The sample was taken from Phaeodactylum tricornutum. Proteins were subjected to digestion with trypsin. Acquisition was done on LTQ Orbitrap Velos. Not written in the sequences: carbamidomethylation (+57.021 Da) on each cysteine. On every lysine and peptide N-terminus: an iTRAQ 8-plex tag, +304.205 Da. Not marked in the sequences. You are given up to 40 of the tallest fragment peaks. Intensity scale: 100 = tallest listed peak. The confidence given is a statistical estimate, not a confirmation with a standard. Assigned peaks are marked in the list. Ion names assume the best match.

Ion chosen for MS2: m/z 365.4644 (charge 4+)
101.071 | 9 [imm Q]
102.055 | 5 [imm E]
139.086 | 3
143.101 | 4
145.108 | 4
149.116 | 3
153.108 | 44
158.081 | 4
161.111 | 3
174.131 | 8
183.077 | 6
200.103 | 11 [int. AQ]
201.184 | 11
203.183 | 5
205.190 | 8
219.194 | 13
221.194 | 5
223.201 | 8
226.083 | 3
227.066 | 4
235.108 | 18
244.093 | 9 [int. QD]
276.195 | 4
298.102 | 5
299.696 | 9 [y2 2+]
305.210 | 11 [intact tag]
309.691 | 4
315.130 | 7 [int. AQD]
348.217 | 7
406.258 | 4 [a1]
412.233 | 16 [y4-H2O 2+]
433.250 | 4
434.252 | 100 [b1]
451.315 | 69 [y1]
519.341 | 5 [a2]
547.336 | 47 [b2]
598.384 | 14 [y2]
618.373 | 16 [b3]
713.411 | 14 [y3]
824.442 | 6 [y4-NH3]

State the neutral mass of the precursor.
Evaluating 4 × (m/z − 1.00728) gives 1457.828 Da.

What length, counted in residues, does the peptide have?
The peptide has 7 residues.

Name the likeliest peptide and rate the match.
EIAQDFK
P(correct): 0.99

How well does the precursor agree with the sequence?
Calculated m/z: 365.4658; error: -3.7 ppm.